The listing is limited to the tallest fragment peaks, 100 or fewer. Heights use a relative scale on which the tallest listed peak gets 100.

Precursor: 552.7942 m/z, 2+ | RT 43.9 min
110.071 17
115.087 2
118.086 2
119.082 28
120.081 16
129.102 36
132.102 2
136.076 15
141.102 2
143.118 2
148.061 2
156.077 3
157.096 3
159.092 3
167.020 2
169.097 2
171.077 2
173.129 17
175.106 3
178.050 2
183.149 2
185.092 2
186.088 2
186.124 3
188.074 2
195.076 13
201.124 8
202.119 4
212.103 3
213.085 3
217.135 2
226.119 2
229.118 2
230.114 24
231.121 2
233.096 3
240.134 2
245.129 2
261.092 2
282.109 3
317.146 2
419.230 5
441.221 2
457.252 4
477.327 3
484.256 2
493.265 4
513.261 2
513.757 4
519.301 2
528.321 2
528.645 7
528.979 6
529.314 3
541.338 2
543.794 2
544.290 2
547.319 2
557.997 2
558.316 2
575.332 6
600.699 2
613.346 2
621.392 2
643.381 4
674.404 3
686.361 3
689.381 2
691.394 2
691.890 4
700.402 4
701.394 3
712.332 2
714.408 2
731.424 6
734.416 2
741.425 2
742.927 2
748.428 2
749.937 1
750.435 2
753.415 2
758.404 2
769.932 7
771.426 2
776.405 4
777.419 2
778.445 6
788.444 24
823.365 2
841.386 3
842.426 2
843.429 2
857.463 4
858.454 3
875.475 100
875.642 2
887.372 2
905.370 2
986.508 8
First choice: TQSGGVRPFGV
How sure: 99%
Mods: none; Monoisotopic mass: 1103.5724 Da; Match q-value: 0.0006; Protein match: Proteasome subunit alpha type-2 (PSMA2, P25787); Protein positions: 122-132; Residues the ladder does not order: T1-Q2, P8-F9
Interpreted peaks: 118.086 is y1; 120.081 is imm. F; 157.096 is y2-H2O; 175.106 is y2; 202.119 is a2; 212.103 is b2-H2O; 213.085 is b2-NH3; 217.135 is internal PF-CO; 230.114 is b2; 245.129 is internal PF; 317.146 is b3; 419.230 is y4; 493.265 is y10-H2O 2+; 543.794 is parent-H2O 2+; 575.332 is y5; 674.404 is y6; 686.361 is b7; 731.424 is y7; 788.444 is y8; 857.463 is y9-H2O; 858.454 is y9-NH3; 875.475 is y9; 986.508 is y10-NH3

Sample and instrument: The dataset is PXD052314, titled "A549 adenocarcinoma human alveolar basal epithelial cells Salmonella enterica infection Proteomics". Species in the dataset: Escherichia coli and Homo sapiens. Recorded for this sample: strain: A549; material: cells. No protease was added before measurement. Run on Orbitrap Exploris 480, fragmented with HCD.